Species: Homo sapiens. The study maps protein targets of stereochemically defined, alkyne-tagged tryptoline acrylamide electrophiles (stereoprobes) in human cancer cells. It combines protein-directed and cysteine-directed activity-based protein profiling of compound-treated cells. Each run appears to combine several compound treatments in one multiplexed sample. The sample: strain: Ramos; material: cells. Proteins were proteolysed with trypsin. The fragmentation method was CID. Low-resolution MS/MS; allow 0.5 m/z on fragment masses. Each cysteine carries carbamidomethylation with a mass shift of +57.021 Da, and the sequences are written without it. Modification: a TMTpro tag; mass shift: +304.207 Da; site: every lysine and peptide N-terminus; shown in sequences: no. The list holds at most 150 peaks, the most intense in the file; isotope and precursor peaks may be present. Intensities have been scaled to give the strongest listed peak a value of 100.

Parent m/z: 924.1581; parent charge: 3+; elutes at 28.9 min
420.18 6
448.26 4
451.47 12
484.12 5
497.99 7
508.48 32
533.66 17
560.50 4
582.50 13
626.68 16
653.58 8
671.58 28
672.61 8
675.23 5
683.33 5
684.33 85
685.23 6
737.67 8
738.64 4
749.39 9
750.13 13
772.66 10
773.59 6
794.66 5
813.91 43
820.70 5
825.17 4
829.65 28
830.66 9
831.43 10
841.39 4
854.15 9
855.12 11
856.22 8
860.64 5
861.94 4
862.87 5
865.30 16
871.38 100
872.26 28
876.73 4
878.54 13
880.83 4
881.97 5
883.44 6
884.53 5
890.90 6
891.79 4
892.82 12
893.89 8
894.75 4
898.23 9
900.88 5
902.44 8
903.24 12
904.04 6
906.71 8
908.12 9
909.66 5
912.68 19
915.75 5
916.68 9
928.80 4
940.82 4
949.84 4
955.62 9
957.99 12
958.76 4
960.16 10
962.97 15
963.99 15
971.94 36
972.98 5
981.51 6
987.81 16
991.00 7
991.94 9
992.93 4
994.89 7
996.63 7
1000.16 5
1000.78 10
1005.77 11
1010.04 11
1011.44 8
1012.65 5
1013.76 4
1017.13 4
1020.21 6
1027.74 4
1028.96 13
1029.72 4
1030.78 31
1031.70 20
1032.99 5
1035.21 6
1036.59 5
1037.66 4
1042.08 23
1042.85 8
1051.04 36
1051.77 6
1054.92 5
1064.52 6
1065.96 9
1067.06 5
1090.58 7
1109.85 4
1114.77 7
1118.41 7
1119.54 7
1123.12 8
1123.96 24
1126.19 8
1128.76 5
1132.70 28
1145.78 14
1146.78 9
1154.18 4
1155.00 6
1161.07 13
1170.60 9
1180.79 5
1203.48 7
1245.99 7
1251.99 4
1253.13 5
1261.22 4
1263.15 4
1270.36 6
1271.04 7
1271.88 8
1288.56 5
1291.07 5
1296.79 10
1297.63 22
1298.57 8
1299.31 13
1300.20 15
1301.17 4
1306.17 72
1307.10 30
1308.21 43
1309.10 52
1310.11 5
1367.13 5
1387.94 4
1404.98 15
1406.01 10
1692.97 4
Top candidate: KTGVAGEDMQDNSGTYGK
Est. probability: 0.99
Modified residues: only the fixed ones | Monoisotopic mass: 2769.4425 Da | Precursor mass error: +3.6 ppm | Bond coverage: 14 of 17 | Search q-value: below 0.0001 | Source protein: Protein kinase C delta type (PRKCD, Q05655) | Position in protein: 319-336 | Taxon: Homo sapiens | Observed mass: 2769.452 Da | Order not fixed by the main ion series: T2-V4, M9-Q10
Matched peaks: y1 = 451.47, y2 = 508.48, b5^2+ = 533.66, b7^2+ = 626.68, y3 = 671.58, y3 M+1 = 672.61, b8^2+ = 684.33, b1 = 737.67, b1 M+1 = 738.64, y4 = 772.66, y4 M+1 = 773.59, b10^2+ = 813.91, b2-H2O = 820.70, y12^2+ = 825.17, y5 = 829.65, y5 M+1 = 830.66, b11^2+ = 871.38, y6 = 916.68, b13^2+ = 971.94, b4 = 994.89, y7 = 1030.78, y7 M+1 = 1031.70, b5 = 1065.96, b5 M+1 = 1067.06, y8 = 1145.78, y8 M+1 = 1146.78, b17^2+ = 1161.07, b7 = 1251.99, y10 = 1404.98, y10 M+1 = 1406.01